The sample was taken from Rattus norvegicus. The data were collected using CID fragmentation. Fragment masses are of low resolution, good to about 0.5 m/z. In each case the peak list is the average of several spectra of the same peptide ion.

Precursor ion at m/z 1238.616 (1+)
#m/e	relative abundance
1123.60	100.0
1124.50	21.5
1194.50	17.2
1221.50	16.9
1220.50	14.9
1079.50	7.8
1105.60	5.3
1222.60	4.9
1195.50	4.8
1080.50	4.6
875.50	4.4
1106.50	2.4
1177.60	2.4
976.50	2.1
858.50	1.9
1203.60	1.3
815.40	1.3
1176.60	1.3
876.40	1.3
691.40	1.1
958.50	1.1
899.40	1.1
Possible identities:
  DFTPSGIAGAFR (highly likely)
Explained intensity: 73%
Cleavages seen: 3 of 11
Species: Rattus norvegicus
Annotated peaks: y9 = 875.50, y9 M+1 = 876.40, y10 = 976.50, y11 = 1123.60, y11 M+1 = 1124.50, parent-H2O = 1220.50, parent-NH3 = 1221.50